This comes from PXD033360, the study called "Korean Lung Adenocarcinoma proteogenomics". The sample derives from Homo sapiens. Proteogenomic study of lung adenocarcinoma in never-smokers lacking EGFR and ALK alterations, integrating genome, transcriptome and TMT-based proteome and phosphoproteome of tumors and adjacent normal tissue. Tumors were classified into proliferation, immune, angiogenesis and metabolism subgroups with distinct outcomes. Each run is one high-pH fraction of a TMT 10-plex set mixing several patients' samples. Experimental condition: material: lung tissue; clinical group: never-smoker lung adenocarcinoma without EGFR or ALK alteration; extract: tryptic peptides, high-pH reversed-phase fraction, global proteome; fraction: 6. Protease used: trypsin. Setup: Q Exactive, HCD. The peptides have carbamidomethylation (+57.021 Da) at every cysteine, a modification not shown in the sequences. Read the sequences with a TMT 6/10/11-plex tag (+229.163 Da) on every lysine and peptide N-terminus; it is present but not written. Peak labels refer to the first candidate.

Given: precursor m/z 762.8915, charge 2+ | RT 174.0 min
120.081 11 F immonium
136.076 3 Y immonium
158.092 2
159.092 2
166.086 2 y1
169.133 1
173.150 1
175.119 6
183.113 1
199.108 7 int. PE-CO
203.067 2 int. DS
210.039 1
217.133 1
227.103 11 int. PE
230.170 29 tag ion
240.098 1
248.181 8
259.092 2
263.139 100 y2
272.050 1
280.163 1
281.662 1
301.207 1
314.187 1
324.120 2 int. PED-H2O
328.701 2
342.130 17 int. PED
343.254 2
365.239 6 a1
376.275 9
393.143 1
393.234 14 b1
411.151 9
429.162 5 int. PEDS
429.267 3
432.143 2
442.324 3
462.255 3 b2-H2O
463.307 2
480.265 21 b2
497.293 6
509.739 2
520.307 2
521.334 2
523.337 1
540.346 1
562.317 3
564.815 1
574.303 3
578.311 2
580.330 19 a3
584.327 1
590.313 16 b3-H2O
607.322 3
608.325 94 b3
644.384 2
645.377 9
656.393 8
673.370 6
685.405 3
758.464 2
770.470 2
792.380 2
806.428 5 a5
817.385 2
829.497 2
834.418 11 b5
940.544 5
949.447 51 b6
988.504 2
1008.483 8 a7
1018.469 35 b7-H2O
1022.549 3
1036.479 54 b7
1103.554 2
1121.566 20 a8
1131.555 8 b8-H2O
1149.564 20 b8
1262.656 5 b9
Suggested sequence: YSQPEDSLIPF (prob. 0.99)
Modifications: only the fixed ones
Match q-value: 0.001
Precursor neutral mass: 1523.768 Da
Peptide ends: one end was not made by the enzyme